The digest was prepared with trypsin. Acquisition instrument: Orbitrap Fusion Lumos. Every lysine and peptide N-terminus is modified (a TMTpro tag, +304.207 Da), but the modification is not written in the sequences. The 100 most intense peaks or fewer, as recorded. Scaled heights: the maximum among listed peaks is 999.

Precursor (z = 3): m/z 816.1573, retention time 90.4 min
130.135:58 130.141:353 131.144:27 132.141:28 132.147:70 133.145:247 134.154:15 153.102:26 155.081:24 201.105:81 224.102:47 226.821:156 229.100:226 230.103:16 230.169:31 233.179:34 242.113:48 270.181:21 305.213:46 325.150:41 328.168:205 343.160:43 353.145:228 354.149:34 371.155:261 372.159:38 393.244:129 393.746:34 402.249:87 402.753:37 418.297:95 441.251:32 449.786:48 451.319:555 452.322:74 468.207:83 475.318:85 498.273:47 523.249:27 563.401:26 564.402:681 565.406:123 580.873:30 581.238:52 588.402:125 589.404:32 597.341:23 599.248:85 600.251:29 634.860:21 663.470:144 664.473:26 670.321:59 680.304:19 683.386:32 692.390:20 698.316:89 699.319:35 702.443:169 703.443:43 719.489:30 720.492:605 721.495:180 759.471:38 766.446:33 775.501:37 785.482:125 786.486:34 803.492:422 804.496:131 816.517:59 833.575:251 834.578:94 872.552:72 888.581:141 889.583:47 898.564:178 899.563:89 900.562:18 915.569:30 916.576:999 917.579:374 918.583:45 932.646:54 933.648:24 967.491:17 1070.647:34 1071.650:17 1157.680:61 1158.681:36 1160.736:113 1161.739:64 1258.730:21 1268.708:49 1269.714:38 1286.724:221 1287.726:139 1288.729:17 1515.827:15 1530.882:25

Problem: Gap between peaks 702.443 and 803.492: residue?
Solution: Here the gap is 101.049, a match for threonine (T) with its residue mass of 101.048.

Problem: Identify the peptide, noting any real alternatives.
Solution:
1. LGLNTLPGSEPMVLGVLK (confidence 99%)

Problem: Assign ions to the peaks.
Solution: 130.135 is reporter ion; 130.141 is reporter ion; 131.144 is reporter ion; 132.141 is reporter ion; 132.147 is reporter ion; 133.145 is reporter ion; 134.154 is reporter ion; 155.081 is int(PG); 201.105 is int(PM-CO); 224.102 is int(PGS-H2O); 229.100 is int(PM); 230.103 is int(PM) iso1; 242.113 is int(PGS); 270.181 is int(VLG); 305.213 is intact tag; 328.168 is int(PMV); 371.155 is int(PGSE); 372.159 is int(PGSE) iso1; 418.297 is b1; 441.251 is int(PMVL); 451.319 is y1; 452.322 is y1 iso1; 468.207 is int(PGSEP); 475.318 is b2; 498.273 is int(PMVLG); 564.402 is y2; 565.406 is y2 iso1; 580.873 is y8^2+; 588.402 is b3; 589.404 is b3 iso1; 597.341 is int(PMVLGV); 599.248 is int(PGSEPM); 600.251 is int(PGSEPM) iso1; 663.470 is y3; 664.473 is y3 iso1; 702.443 is b4; 703.443 is b4 iso1; 720.492 is y4; 721.495 is y4 iso1; 775.501 is a5; 785.482 is b5-H2O; 786.486 is b5-H2O iso1; 803.492 is b5; 804.496 is b5 iso1; 833.575 is y5; 834.578 is y5 iso1; 888.581 is a6; 889.583 is a6 iso1; 898.564 is b6-H2O; 899.563 is b6-H2O iso1; 900.562 is b6-H2O iso2; 916.576 is b6; 917.579 is b6 iso1; 918.583 is b6 iso2; 932.646 is y6; 933.648 is y6 iso1; 1070.647 is b8; 1071.650 is b8 iso1; 1157.680 is b9; 1158.681 is b9 iso1; 1160.736 is y8; 1161.739 is y8 iso1; 1258.730 is a10; 1268.708 is b10-H2O; 1269.714 is b10-H2O iso1; 1286.724 is b10; 1287.726 is b10 iso1; 1288.729 is b10 iso2; 1530.882 is y12

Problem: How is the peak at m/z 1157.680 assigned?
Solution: The ion at m/z 1157.680 is b9, corresponding to the first 9 residues (LGLNTLPGS), charge 1+.

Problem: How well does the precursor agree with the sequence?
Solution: Calc. m/z 816.1581, error -1.0 ppm.

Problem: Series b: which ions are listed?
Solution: b1, b2, b3, b4, b5, b6, b8, b9 and b10.

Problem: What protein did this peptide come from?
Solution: Uncharacterized protein (Bd2683, Q6MJT5), residues 320 to 337.